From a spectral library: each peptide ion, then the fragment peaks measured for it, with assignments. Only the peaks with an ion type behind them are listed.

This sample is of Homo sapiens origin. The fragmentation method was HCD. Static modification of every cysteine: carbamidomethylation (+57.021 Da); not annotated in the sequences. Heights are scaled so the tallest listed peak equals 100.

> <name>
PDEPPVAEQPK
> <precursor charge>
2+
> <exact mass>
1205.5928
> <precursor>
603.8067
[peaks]
	129.103 4 y1-H2O
	169.134 15 int PV-CO
	185.093 33 a2
	197.130 4 int PV
	213.088 78 b2
	226.156 4 y2-H2O
	227.102 4 int EP
	244.167 24 y2
	245.078 10 int DE
	268.166 4 int PVA
	294.182 5 int PPV
	314.136 4 a3
	324.120 13 b3-H2O
	342.131 40 b3
	354.214 9 y3-H2O
	355.201 10 y3-NH3
	365.219 12 int PPVA
	372.225 4 y3
	384.719 17 y7++
	397.207 3 int PVAE
	433.246 36 y8++
	439.182 6 b4
	483.258 4 y4-H2O
	494.264 11 int PPVAE
	501.271 3 y4
	525.270 11 int PVAEQ
	572.309 29 y5
	622.324 22 int PPVAEQ
	671.376 10 y6
	768.431 56 y7
	865.483 100 y8
	976.510 5 y9-H2O
	977.515 6 y9-NH3
	994.520 12 y9
	1109.545 13 y10
Confidence in the match: high, 99%

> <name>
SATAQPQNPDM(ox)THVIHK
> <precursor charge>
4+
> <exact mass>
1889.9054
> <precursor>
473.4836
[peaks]
	130.086 27 y1-NH3
	131.081 100 a2
	145.097 34 int AT-CO
	147.113 41 y1
	159.076 50 b2
	173.092 28 int AT
	185.092 12 int PD-CO
	198.124 16 int QP-CO
	200.103 13 int AQ
	213.087 12 int PD
	226.119 56 int QP
	242.114 32 b3-H2O
	260.124 31 b3
	266.161 19 y2-H2O
	284.172 51 y2
	301.151 17 int TAQ
	313.151 44 b4-H2O
	331.161 19 b4
	340.161 22 int PQN
	397.256 20 y3
	441.210 20 b5-H2O
	459.220 15 b5
	496.325 11 y4
	515.278 17 y9-CH4SO++
	547.277 29 y9++
	697.298 12 int PDM(ox)THV
Confidence in the match: high, 99%

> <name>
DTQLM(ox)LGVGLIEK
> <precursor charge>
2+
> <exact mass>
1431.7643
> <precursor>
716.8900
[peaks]
	129.102 28 y1-H2O
	130.087 20 y1-NH3
	147.113 35 y1
	189.088 24 a2
	199.072 71 b2-H2O
	217.083 22 b2
	242.149 9 int QL
	243.135 10 int IE
	258.146 60 y2-H2O
	261.128 27 int LM(ox)
	276.156 48 y2
	327.131 85 b3-H2O
	327.203 34 int LGVG
	345.142 31 b3
	389.241 60 y3
	458.225 33 b4
	502.327 18 y4
	541.337 9 y5-H2O
	559.348 100 y5
	599.849 21 y11-H2O++
	658.416 31 y6
	828.523 77 y8
	911.562 55 y9-CH4SO
	975.557 54 y9
	1024.647 31 y10-CH4SO
	1088.651 30 y10
Confidence in the match: high, 99%

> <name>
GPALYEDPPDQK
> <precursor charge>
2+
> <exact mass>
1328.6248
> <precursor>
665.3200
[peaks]
	127.087 9 a2
	129.102 4 y1-H2O
	136.075 3 imm Y
	147.113 4 y1
	155.081 16 b2
	169.097 2 int PA
	198.124 3 a3
	226.118 34 b3
	257.161 2 y2-H2O
	258.144 5 y2-NH3
	275.171 6 y2
	282.180 2 int PAL
	310.140 5 int DPP
	311.207 19 a4
	339.202 8 b4
	438.195 2 int PPDQ
	474.271 6 a5
	487.250 6 y4
	502.265 4 b5
	566.294 6 y5-H2O
	567.282 2 y5-NH3
	584.303 100 y5
	631.308 2 b6
	699.328 4 y6
	746.335 6 b7
	828.371 7 y7
	991.433 20 y8
	1104.523 5 y9
	1175.562 4 y10
Confidence in the match: high, 99%

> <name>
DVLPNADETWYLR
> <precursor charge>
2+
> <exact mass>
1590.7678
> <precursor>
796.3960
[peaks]
	136.076 4 imm Y
	158.093 4 y1-NH3
	175.120 24 y1
	184.109 4 int PN-CO
	186.088 4 int NA
	187.108 100 a2
	212.104 42 int PN
	215.103 75 b2
	283.141 20 int PNA
	288.203 14 y2
	398.166 15 int PNAD
	434.240 4 y3-NH3
	451.266 19 y3
	624.292 9 y10-NH3++
	632.803 43 y10++
	637.348 29 y4
	738.393 38 y5
	849.432 4 y6-H2O
	867.438 48 y6
	982.466 43 y7
	1053.501 50 y8
	1150.519 8 y9-NH3
	1167.544 36 y9
	1264.599 62 y10
Confidence in the match: high, 99%